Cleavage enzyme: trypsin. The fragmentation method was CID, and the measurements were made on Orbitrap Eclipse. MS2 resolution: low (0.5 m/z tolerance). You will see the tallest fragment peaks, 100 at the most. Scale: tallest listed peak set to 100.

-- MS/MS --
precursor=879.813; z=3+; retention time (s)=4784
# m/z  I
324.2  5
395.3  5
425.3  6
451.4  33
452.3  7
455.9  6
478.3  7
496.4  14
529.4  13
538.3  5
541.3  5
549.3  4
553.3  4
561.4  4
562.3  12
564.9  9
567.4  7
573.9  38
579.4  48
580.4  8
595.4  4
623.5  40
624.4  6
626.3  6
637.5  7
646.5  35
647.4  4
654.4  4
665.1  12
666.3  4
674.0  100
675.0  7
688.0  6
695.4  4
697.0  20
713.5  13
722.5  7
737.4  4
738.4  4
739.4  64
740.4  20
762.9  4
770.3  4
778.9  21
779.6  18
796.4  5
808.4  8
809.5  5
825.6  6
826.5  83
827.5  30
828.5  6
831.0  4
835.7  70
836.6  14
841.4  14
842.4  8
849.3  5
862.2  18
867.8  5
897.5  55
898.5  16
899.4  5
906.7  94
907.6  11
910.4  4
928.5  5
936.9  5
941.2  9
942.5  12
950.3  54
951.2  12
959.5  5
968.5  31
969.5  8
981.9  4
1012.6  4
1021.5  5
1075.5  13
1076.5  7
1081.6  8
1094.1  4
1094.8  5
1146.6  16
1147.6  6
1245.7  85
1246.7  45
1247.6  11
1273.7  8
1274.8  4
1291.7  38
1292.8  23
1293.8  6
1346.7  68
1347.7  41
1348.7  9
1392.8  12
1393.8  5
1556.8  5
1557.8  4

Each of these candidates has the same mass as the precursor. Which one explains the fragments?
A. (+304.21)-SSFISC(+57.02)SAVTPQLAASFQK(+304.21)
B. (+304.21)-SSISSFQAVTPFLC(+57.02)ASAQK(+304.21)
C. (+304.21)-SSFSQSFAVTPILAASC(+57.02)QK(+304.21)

Final answer: C, (+304.21)-SSFSQSFAVTPILAASC(+57.02)QK(+304.21). Ion types: b and y; matched: 10 for A, 11 for B and 21 for C.

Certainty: near certain
Interpreted peaks: 451.4 y1 | 579.4 y2 | 739.4 y3 | 826.5 y4 | 897.5 y5 | 968.5 y6 | 1081.6 y7 | 1291.7 y9 | 646.5 y9++ | 1392.8 y10 | 697.0 y10++ | 626.3 b3 | 841.4 b5 | 928.5 b6 | 1075.5 b7 | 1146.6 b8 | 573.9 b8++ | 1245.7 b9 | 623.5 b9++ | 1346.7 b10 | 674.0 b10++ | 1556.8 b12 | 778.9 b12++ | 835.7 b13++ | 906.7 b15++ | 950.3 b16++ | 1094.1 b18++ | 561.4 y2-H2O | 562.3 y2-NH3 | 808.4 y4-H2O | 1273.7 y9-H2O | 695.4 b4-H2O | 910.4 b6-H2O | 665.1 b10-H2O++ | 862.2 b14-H2O++ | 941.2 b16-H2O++ | 713.5 b11-H2O++ or b4 | 452.3 y1 13C | 580.4 y2 13C | 740.4 y3 13C | 827.5 y4 13C | 842.4 b5 13C | 898.5 y5 13C | 969.5 y6 13C | 1076.5 b7 13C | 1147.6 b8 13C | 1246.7 b9 13C | 1274.8 y9-H2O 13C | 1292.8 y9 13C | 1347.7 b10 13C | 1393.8 y10 13C | 1557.8 b12 13C